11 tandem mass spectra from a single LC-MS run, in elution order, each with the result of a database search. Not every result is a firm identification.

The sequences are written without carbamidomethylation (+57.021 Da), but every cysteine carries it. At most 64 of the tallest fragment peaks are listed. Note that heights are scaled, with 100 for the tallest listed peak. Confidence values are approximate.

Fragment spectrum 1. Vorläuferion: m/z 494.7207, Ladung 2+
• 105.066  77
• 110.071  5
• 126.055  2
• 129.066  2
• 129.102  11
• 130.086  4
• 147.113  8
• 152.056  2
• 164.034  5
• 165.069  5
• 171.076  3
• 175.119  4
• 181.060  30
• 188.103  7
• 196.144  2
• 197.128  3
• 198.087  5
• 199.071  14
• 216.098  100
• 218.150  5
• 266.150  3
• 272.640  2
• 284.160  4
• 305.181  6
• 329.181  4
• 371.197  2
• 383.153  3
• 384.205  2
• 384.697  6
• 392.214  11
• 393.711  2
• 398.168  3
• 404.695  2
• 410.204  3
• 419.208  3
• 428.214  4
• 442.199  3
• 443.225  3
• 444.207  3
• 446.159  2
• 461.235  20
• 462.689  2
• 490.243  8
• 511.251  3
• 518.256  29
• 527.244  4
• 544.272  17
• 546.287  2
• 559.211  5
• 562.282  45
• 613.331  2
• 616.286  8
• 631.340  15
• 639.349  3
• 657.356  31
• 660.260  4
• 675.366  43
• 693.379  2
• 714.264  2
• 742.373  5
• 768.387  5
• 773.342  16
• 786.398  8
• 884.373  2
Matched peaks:
147.113: y(1) +K
218.150: y(2) +A
305.181: y(3) +S
392.214: y(4) +S
559.211: y(5) +S(+79.97)
660.260: y(6) +T
773.342: y(7) +I
216.098: b(2) +SQ
329.181: b(3) +I
129.102: y(1)-H2O
130.086: y(1)-NH3
461.235: y(5)-H3PO4
562.282: y(6)-H3PO4
675.366: y(7)-H3PO4
884.373: y(8)-NH3
442.199: y(8)-H2O++
198.087: b(2)-H2O
199.071: b(2)-NH3
188.103: a(2)
Proposed sequence: SQITS(+79.97)SSAK (confidence 98%)
PTMs: phosphorylation on S5
Theoretical neutral mass: 987.4274 Da
Bonds covered: 7 of 8

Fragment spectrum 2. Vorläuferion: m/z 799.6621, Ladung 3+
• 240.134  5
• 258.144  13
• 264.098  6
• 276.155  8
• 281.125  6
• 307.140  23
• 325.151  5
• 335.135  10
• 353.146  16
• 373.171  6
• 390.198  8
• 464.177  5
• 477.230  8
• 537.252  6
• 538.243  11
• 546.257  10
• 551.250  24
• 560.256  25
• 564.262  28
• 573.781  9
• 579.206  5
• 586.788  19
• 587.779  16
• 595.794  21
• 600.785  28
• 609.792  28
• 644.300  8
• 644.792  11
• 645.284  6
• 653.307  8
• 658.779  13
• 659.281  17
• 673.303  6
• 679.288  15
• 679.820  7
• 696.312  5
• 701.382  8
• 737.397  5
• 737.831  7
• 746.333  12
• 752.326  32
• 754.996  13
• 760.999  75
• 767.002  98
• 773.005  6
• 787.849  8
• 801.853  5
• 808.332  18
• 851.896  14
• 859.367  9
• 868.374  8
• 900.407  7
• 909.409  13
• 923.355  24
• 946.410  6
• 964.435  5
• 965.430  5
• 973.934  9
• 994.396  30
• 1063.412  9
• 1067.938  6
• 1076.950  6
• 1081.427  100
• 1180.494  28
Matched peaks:
276.155: y(2) +EK
390.198: y(3) +N
477.230: y(4) +S
564.262: y(5) +S
679.288: y(6) +D
808.332: y(7) +E
923.355: y(8) +D
994.396: y(9) +A
1081.427: y(10) +S
1180.494: y(11) +V
659.281: y(12)++ +H
787.849: y(14)++ +KE
851.896: y(15)++ +K
909.409: y(16)++ +D
973.934: y(17)++ +E
673.303: y(18)+++ +A
658.779: b(11)++
258.144: y(2)-H2O
373.171: y(3)-NH3
900.407: y(16)-H2O++
353.146: b(4)-H3PO4
560.256: b(10)-H3PO4++
609.792: b(11)-H3PO4++
653.307: b(12)-H3PO4++
746.333: b(14)-H3PO4++
868.374: b(16)-H3PO4++
1076.950: b(20)-H3PO4++
767.002: parent-H3PO4+++
Proposed sequence: (-17.03)-QTS(+79.97)AEDKKEHVSADEDSSNEK (confidence 55%); (-17.03)-QT(+79.97)SAEDKKEHVSADEDSSNEK (confidence 40%)

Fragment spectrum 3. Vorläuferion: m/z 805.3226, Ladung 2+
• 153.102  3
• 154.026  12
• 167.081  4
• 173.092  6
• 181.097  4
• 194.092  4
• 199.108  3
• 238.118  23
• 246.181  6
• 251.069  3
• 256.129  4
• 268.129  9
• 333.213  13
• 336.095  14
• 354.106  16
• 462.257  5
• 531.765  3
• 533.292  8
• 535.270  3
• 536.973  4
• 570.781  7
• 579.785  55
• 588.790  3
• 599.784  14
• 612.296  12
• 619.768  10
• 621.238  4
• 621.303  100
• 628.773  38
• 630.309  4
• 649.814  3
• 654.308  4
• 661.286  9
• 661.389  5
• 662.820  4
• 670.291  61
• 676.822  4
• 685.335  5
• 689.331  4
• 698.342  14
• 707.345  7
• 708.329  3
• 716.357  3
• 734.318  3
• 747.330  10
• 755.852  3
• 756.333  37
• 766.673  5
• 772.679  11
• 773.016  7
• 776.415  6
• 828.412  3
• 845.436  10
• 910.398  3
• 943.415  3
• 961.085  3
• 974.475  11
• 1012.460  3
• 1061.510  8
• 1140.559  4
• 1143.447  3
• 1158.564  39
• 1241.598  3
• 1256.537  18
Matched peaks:
246.181: y(2) +VK
333.213: y(3) +S
462.257: y(4) +E
533.292: y(5) +A
661.389: y(6) +K
776.415: y(7) +D
943.415: y(8) +S(+79.97)
1256.537: y(11) +PSE
628.773: y(11)++
173.092: b(2) +AT
354.106: b(3) +T(+79.97)
845.436: y(8)-H3PO4
974.475: y(9)-H3PO4
1061.510: y(10)-H3PO4
1158.564: y(11)-H3PO4
579.785: y(11)-H3PO4++
619.768: y(11)-H2O++
670.291: y(12)-H3PO4++
256.129: b(3)-H3PO4
336.095: b(3)-H2O
756.333: parent-H3PO4++
Proposed sequence: ATT(+79.97)PSES(+79.97)DKAESVK (confidence 95%)
PTMs: phosphorylation on T3 and phosphorylation on S7
Theoretical neutral mass: 1608.6321 Da
Bonds covered: 9 of 13

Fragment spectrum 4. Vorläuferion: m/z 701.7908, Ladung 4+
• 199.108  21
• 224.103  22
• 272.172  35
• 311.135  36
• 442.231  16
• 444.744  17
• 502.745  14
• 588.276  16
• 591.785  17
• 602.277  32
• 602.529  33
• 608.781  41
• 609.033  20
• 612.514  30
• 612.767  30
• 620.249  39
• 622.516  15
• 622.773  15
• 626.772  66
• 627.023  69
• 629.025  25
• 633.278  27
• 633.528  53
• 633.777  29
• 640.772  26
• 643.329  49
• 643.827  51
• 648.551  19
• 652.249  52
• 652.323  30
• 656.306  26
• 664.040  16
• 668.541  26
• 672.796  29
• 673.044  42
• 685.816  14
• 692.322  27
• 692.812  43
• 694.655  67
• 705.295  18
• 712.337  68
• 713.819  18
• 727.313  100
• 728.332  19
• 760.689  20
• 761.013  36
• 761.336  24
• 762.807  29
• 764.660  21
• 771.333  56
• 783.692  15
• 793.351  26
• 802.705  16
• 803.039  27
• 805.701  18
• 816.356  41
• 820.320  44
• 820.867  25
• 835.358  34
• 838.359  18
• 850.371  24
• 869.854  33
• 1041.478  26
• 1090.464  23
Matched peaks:
712.337: y(6)
705.295: y(12)++
820.320: y(14)++ +DD
869.854: y(15)++ +V
1090.464: y(19)++
727.313: y(19)+++
793.351: y(21)+++ +PT
640.772: b(12)++
762.807: b(14)++ +DE
656.306: y(12)-H3PO4++
771.333: y(14)-H3PO4++
820.867: y(15)-H3PO4++
1041.478: y(19)-H3PO4++
591.785: b(12)-H3PO4++
713.819: b(14)-H3PO4++
442.231: internal-PSEK
Proposed sequence: SATS(+79.97)PTPSEKVDDESSARS(+79.97)PTHSDR (confidence 45%); S(+79.97)ATSPTPSEKVDDESSARS(+79.97)PTHSDR (confidence 10%); SATSPT(+79.97)PSEKVDDESSARS(+79.97)PTHSDR (confidence 10%); something unlisted (confidence 35%)

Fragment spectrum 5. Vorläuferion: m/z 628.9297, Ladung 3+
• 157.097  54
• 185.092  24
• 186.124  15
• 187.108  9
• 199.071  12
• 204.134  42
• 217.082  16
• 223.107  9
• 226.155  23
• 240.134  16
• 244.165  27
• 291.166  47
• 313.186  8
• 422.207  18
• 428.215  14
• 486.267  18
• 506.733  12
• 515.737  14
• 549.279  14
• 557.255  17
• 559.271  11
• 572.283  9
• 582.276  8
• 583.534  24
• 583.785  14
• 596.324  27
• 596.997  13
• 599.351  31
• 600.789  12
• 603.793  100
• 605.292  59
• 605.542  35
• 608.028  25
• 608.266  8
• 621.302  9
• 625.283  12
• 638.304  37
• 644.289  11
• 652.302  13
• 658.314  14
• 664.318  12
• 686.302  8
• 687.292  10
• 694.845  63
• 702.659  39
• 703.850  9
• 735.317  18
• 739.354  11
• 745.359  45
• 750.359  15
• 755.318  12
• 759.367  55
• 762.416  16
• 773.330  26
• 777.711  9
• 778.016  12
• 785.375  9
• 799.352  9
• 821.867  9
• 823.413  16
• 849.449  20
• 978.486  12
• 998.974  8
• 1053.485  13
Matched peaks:
244.165: y(2) +PK
486.267: y(4) +NQ
599.351: y(5) +L
762.416: y(6) +Y
849.449: y(7) +S
978.486: y(8) +E
226.155: y(2)-H2O
Proposed sequence: KM(+15.99)STM(+15.99)S(+79.97)EESYLNQPK (confidence 40%); KM(+15.99)S(+79.97)TM(+15.99)SEESYLNQPK (confidence 30%); KM(+15.99)ST(+79.97)M(+15.99)SEESYLNQPK (confidence 15%)

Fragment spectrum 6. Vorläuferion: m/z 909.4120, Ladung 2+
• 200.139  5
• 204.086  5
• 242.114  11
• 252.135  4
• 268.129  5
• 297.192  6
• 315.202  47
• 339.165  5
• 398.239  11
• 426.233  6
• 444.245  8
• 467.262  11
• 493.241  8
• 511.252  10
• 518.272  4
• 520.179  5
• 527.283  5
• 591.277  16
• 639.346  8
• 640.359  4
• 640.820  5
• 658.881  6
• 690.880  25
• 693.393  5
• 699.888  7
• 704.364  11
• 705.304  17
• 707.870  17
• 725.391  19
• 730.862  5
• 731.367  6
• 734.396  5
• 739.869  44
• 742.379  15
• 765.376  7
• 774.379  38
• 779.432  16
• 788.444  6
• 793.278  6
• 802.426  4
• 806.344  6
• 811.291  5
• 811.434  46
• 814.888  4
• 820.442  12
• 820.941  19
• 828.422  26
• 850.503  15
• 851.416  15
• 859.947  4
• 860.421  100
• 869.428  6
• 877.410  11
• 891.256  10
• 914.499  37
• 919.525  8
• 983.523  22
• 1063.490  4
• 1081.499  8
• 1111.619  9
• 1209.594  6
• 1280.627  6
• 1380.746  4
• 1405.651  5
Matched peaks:
315.202: y(3) +PAK
444.245: y(4) +E
591.277: y(5) +M(+15.99)
704.364: y(6) +I
914.499: y(8) +PI
1081.499: y(9) +S(+79.97)
1209.594: y(10) +K
1280.627: y(11) +A
640.820: y(11)++
739.869: y(13)++ +PT
200.139: y(2)-H2O
297.192: y(3)-H2O
426.233: y(4)-H2O
527.283: y(5)-CH4SO
850.503: y(8)-CH4SO
983.523: y(9)-H3PO4
1063.490: y(9)-H2O
1111.619: y(10)-H3PO4
1380.746: y(13)-H3PO4
690.880: y(13)-H3PO4++
707.870: y(13)-CH4SO++
730.862: y(13)-H2O++
774.379: y(14)-H3PO4++
242.114: b(3)-H3PO4
339.165: b(4)-H3PO4
520.179: b(5)-H2O
511.252: b(6)-H3PO4
639.346: b(7)-H3PO4
806.344: b(8)-H3PO4
1405.651: b(13)-H3PO4
860.421: parent-H3PO4++
877.410: parent-CH4SO++
398.239: internal-PTAK
731.367: y(13)-H2O++ M+1
Proposed sequence: TAS(+79.97)PTAKS(+79.97)PIIM(+15.99)EPAK (confidence 90%); T(+79.97)ASPTAKS(+79.97)PIIM(+15.99)EPAK (confidence 10%)
PTMs: phosphorylation on S3, phosphorylation on S8 and oxidation on M12
Theoretical neutral mass: 1816.8083 Da
Bonds covered: 9 of 15

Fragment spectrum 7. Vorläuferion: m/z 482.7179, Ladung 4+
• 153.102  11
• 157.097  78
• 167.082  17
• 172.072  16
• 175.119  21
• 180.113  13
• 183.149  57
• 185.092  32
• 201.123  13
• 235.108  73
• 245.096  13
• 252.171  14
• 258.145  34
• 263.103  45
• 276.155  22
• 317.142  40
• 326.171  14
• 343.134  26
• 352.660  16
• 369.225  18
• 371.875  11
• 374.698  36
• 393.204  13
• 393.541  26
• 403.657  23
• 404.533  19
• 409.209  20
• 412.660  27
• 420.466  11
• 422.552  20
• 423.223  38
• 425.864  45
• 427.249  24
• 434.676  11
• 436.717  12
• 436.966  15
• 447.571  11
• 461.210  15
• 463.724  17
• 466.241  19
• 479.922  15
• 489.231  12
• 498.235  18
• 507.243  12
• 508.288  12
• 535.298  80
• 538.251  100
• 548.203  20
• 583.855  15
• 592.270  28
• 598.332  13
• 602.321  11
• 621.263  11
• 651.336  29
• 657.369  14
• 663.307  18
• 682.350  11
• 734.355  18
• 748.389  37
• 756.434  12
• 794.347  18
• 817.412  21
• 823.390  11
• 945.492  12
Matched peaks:
276.155: y(2) +EK
423.223: y(3) +F
538.251: y(4) +D
651.336: y(5) +I
326.171: y(5)++
748.389: y(6) +P
374.698: y(6)++
185.092: b(2) +SP
507.243: b(9)++
258.145: y(2)-H2O
817.412: y(7)-H3PO4
409.209: y(7)-H3PO4++
598.332: y(10)-H3PO4++
167.082: b(2)-H2O
498.235: b(9)-H2O++
157.097: a(2)
548.203: internal-PM(+15.99)TSD
Proposed sequence: SPM(+15.99)TSDHIKS(+79.97)PIDFEK (confidence 95%)
PTMs: oxidation on M3 and phosphorylation on S10
Theoretical neutral mass: 1926.8434 Da
Bonds covered: 7 of 15

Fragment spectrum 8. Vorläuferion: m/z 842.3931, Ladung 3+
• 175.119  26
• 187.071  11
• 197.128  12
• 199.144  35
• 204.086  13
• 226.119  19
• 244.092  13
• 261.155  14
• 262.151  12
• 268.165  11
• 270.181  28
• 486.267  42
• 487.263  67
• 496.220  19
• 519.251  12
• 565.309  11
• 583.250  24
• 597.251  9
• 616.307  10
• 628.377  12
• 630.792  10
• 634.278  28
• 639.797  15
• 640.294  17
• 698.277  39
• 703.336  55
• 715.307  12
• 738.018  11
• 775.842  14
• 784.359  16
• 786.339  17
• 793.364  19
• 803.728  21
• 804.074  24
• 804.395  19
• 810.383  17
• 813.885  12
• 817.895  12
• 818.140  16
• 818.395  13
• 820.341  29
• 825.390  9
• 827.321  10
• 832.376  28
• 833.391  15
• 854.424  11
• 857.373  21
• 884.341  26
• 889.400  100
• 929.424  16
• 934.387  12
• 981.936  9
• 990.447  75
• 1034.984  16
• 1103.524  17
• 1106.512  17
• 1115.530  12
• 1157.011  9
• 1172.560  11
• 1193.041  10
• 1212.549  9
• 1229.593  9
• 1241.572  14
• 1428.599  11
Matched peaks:
175.119: y(1) +R
262.151: y(2) +S
487.263: y(4) +PQ
616.307: y(5) +E
703.336: y(6) +S
832.376: y(7) +E
889.400: y(8) +G
990.447: y(9) +T
1103.524: y(10) +L
199.144: b(2) +VV
270.181: b(3) +A
565.309: b(6) +AHS
1172.560: y(11)-H3PO4
810.383: b(15)-NH3++
Proposed sequence: VVAAHSFKVDNSS(+79.97)LTGESEPQSR (confidence 70%); VVAAHSFKVDNS(+79.97)SLTGESEPQSR (confidence 25%)

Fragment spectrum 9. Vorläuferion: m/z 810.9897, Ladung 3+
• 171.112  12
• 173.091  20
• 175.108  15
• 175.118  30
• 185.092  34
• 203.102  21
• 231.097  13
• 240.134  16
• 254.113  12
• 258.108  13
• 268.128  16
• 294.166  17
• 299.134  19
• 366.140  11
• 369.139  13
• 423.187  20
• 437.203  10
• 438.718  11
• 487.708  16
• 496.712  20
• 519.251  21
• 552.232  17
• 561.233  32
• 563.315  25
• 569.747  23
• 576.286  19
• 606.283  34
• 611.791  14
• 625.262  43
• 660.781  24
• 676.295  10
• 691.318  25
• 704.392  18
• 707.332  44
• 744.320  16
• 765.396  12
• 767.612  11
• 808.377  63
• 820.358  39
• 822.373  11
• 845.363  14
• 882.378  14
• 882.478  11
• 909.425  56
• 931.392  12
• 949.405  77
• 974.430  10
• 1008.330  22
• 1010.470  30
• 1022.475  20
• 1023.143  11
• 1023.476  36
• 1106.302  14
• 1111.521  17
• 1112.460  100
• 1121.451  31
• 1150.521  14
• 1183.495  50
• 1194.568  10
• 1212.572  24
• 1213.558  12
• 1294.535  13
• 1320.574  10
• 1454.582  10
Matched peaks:
175.118: y(1) +R
519.251: y(4) +SQE
606.283: y(5) +S
707.332: y(6) +T
808.377: y(7) +T
909.425: y(8) +T
1010.470: y(9) +T
1111.521: y(10) +T
1212.572: y(11) +T
173.091: b(2) +TA
1106.302: b(11)
299.134: b(4)-H3PO4
1008.330: b(11)-H3PO4
Proposed sequence: TAGS(+79.97)PGS(+79.97)SDEGITTTTTTSSQER (confidence 45%); TAGS(+79.97)PGSS(+79.97)DEGITTTTTTSSQER (confidence 45%)

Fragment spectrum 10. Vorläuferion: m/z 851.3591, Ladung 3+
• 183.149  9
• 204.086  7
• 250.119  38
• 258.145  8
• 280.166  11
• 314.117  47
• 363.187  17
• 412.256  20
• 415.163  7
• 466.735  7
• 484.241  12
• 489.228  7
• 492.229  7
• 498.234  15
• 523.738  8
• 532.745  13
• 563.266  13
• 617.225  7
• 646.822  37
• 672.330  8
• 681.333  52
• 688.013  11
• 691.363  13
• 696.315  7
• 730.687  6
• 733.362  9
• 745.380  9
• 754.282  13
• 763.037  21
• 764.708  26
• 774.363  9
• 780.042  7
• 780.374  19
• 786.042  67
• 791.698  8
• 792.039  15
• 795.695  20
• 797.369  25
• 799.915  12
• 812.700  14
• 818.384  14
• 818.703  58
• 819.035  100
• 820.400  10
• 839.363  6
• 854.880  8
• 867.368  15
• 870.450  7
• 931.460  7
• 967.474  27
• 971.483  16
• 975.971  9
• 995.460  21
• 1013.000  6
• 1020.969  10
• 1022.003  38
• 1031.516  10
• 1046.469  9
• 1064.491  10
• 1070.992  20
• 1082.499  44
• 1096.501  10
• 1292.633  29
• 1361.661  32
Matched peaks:
363.187: y(3) +SEK
492.229: y(4) +E
563.266: y(5) +A
691.363: y(6) +K
820.400: y(7) +E
967.474: y(8) +F
484.241: y(8)++
1082.499: y(9) +D
1292.633: y(11) +PI
646.822: y(11)++
1070.992: y(18)++
795.695: y(20)+++ +PM(+15.99)
258.145: y(2)-H2O
1064.491: y(9)-H2O
532.745: y(9)-H2O++
1361.661: y(12)-H3PO4
681.333: y(12)-H3PO4++
745.380: y(13)-H3PO4++
870.450: y(15)-H3PO4++
971.483: y(17)-H3PO4++
1022.003: y(18)-H3PO4++
314.117: b(3)-H3PO4
415.163: b(4)-H3PO4
617.225: b(6)-H3PO4
754.282: b(7)-H3PO4
867.368: b(8)-H3PO4
995.460: b(9)-H3PO4
498.234: b(9)-H3PO4++
818.703: parent-H3PO4+++
819.035: parent-H3PO4+++ M+1
Proposed sequence: S(+79.97)PM(+15.99)TSDHIKS(+79.97)PIDFEKAESEK (confidence 98%)
PTMs: phosphorylation on S1, oxidation on M3 and phosphorylation on S10
Theoretical neutral mass: 2551.0591 Da
Bonds covered: 10 of 20

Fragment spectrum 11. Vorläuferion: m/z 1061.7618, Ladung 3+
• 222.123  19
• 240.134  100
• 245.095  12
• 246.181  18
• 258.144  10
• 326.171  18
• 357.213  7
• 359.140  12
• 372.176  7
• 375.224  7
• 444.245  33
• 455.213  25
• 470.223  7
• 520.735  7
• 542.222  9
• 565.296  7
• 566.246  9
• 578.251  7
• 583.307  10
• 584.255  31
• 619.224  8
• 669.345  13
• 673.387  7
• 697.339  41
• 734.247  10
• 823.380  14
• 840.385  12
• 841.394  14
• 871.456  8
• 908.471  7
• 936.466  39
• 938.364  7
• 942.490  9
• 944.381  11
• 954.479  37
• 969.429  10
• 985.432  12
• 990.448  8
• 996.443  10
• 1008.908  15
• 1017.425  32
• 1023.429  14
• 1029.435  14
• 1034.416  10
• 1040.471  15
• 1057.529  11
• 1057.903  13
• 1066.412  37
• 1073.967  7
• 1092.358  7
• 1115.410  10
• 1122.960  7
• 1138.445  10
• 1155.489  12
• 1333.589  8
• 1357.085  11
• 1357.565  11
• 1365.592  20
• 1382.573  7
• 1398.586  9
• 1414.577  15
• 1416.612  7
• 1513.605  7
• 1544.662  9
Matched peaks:
246.181: y(2) +VK
375.224: y(3) +E
542.222: y(4) +S(+79.97)
938.364: y(7) +S(+79.97)TK
1138.445: y(9) +AE
1115.410: y(18)++
258.144: b(2) +EK
470.223: b(4) +PD
583.307: b(5) +L
841.394: b(7) +EE
954.479: b(8) +L
1023.429: b(17)++
357.213: y(3)-H2O
444.245: y(4)-H3PO4
673.387: y(6)-H3PO4
840.385: y(7)-H3PO4
969.429: y(8)-H3PO4
1040.471: y(9)-H3PO4
520.735: y(9)-H3PO4++
1155.489: y(10)-H3PO4
578.251: y(10)-H3PO4++
1398.586: y(12)-H3PO4
1513.605: y(13)-H3PO4
1066.412: y(18)-H3PO4++
1122.960: y(19)-H3PO4++
1414.577: y(24)-H3PO4++
240.134: b(2)-H2O
565.296: b(5)-H2O
823.380: b(7)-H2O
936.466: b(8)-H2O
245.095: internal-PM(+15.99)
326.171: internal-PDL
359.140: internal-PM(+15.99)N
372.176: internal-LEE
455.213: internal-PDLE
584.255: internal-PDLEE
619.224: internal-PM(+15.99)NME
697.339: internal-PDLEEL
734.247: internal-PM(+15.99)NMED
Proposed sequence: EKPDLEELPM(+15.99)NMEDNEDAES(+79.97)TKS(+79.97)EVK (confidence 55%); EKPDLEELPMNM(+15.99)EDNEDAES(+79.97)TKS(+79.97)EVK (confidence 40%)

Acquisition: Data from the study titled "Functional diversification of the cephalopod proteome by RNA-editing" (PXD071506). The study's record names Homo sapiens and Doryteuthis pealeii. Digestion protease: trypsin. Fragmentation by HCD; spectra measured on Orbitrap Exploris 480.